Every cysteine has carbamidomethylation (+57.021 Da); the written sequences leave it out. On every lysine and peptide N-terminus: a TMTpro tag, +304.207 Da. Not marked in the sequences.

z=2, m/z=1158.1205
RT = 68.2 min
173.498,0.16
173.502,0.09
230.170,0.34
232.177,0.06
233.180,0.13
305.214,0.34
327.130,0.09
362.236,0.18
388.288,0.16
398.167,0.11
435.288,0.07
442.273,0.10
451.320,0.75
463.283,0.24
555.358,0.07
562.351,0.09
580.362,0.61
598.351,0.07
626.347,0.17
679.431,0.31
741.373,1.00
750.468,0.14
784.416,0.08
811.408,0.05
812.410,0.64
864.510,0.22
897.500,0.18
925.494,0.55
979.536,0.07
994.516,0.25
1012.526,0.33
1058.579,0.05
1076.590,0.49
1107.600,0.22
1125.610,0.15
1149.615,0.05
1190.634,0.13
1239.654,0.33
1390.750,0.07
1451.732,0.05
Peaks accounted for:
305.214  cleaved tag
327.130  int(NPD)
362.236  b1
398.167  int(PDNA)
435.288  a2
451.320  y1
463.283  b2
562.351  y2-H2O
580.362  y2
598.351  a3
626.347  b3
679.431  y3
741.373  b4
750.468  y4
784.416  a5
812.410  b5
864.510  y5
897.500  a6
925.494  b6
979.536  y6
994.516  b7-H2O
1012.526  b7
1058.579  y7-H2O
1076.590  y7
1107.600  b8-H2O
1125.610  b8
1149.615  precursor-NH3(2+)
1190.634  y8
1239.654  b9
1390.750  y10
1451.732  b11
Assignment: GTYDAISLNPDNAVEK
Certainty: confident, 99%
Modifications: only the fixed ones
Theoretical neutral mass: 2314.2302 Da
Error: -1.6 ppm
Backbone bonds with an ion: 15 of 15
Protein: EEF1A lysine methyltransferase 2 (Eef1akmt2, A0A8I5ZLB6)
Species: Rattus norvegicus

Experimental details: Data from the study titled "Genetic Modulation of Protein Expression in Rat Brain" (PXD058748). The sample was prepared from Rattus norvegicus. Sample conditions: material: whole brain. The enzyme used for digestion was trypsin. Acquired on Orbitrap Fusion with HCD.